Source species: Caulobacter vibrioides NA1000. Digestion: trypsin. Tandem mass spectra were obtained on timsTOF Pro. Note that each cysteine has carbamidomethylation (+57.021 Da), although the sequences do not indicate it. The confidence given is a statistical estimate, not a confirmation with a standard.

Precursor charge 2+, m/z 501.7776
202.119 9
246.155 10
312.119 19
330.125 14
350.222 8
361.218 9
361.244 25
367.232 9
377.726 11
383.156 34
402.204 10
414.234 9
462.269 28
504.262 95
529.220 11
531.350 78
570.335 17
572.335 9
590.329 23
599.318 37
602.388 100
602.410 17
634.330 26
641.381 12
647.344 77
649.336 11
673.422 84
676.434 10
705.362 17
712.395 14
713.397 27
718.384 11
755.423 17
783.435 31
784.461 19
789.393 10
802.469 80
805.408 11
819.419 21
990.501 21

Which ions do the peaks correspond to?
y3 361.244 | y5 531.350 | y6 602.388 | y7 673.422 | y8 802.469 | b3 330.125 | b6 529.220 | y8-H2O 784.461 | b3-H2O 312.119 | b4-H2O 383.156

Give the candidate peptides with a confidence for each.
EAEAAGITLK
Confidence: very strong
Runners-up: none
Looks chimeric with: ERLEAIAAGGATVSR (3+), giving y3 361.218 | y4 462.269 | y6 590.329 | b5 599.318 | y7 647.344 | b6 712.395 | y8 718.384 | b7 783.435